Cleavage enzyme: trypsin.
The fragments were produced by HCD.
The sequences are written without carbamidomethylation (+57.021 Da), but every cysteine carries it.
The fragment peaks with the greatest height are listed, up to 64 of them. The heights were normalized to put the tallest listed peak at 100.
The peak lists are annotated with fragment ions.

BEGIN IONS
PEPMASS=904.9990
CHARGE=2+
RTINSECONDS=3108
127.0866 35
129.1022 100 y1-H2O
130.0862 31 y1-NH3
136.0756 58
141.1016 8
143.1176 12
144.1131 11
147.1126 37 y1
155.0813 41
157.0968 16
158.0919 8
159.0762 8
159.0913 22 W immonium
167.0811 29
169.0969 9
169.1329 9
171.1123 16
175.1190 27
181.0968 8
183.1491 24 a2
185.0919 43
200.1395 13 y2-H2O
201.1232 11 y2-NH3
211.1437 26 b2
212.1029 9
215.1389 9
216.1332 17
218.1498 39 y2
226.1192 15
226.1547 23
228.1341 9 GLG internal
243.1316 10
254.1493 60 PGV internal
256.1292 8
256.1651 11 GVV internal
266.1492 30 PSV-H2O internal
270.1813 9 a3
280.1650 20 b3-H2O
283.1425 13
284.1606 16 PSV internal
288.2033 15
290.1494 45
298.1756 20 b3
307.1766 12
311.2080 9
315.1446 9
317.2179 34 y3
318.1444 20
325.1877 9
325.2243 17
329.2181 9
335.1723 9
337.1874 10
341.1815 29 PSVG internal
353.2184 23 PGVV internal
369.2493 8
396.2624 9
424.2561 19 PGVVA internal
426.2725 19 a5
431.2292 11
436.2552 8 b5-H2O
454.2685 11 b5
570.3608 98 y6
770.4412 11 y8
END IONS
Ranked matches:
1. IPSVGLGTWQAEPGVVAK - fairly high
Mods: none
Elemental formula: C83H133N21O24
Calculated mass: 1807.9832 Da
Precursor mass error: +0.1 ppm
Explained intensity: 54%
Bond coverage: 8 of 17
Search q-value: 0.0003
Precursor neutral mass: 1807.983 Da